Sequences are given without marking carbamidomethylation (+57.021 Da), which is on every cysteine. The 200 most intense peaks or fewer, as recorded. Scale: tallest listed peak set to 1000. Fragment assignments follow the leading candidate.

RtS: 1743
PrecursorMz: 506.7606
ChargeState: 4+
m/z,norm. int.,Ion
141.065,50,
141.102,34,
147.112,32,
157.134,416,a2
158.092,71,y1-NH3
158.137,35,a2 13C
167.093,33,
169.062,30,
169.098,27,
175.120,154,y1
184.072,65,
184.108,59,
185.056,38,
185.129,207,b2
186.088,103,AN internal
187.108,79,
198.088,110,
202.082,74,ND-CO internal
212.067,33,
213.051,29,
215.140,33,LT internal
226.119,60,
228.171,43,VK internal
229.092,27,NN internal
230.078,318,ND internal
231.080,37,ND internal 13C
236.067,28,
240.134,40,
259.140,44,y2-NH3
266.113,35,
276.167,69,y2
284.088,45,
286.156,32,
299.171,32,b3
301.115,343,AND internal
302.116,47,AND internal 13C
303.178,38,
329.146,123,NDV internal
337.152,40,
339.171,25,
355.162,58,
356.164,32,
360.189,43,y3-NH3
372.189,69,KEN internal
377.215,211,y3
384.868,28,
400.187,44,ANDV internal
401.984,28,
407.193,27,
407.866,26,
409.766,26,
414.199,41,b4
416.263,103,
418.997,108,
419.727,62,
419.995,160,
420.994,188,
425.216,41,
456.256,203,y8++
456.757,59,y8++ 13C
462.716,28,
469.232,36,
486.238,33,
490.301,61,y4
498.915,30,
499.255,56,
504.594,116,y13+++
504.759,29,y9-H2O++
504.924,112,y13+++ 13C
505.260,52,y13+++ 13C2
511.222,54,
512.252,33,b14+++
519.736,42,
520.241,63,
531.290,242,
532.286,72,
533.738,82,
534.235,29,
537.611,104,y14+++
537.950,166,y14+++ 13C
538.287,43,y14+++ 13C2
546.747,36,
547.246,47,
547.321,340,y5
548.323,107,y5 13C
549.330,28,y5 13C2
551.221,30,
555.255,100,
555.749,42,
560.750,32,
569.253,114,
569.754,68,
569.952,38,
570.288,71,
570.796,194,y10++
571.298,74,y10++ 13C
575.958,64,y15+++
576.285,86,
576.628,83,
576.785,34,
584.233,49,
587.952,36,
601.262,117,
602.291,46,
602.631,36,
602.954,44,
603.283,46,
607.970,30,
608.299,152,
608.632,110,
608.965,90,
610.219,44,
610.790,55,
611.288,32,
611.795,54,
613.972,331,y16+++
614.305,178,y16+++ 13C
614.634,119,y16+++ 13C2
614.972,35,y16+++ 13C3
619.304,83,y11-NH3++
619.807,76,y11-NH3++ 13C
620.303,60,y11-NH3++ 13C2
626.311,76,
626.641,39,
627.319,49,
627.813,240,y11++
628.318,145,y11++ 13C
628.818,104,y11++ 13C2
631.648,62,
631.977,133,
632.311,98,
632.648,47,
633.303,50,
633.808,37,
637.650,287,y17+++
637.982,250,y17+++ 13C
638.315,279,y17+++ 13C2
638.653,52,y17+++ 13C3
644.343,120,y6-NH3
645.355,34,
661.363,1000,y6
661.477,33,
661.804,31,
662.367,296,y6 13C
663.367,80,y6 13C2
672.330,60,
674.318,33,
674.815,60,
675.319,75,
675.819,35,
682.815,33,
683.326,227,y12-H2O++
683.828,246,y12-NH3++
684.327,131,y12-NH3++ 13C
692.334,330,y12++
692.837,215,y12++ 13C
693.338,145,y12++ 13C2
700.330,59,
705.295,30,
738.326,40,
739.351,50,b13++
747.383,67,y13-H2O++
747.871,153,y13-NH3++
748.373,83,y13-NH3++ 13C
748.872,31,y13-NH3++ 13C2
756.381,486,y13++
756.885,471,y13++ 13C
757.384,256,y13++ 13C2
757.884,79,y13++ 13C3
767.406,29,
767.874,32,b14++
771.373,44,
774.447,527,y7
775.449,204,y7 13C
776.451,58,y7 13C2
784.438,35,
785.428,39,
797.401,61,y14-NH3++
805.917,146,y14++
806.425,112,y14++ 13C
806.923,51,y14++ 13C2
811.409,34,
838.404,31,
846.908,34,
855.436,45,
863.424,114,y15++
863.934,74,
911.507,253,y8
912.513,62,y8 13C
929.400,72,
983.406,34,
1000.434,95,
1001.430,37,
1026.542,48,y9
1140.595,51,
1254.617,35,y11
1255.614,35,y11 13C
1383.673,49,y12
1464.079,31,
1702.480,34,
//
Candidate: LANDVKENNDHLNGLTTR [99%]
Elemental formula: C83H138N28O31; Monoisotopic mass: 2023.0083 Da; Precursor error: +2.5 ppm; Matched intensity: 68%; Backbone bonds with an ion: 17 of 17; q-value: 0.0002; Precursor neutral mass: 2023.013 Da; Order not shown by the fragments: none

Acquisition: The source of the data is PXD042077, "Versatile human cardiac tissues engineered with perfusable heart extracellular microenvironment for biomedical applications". The sample originates from Sus scrofa domesticus. Sample conditions: material: decellularized heart extracellular matrix hydrogel. The proteins were cleaved with trypsin. Instrument: Q Exactive HF, HCD.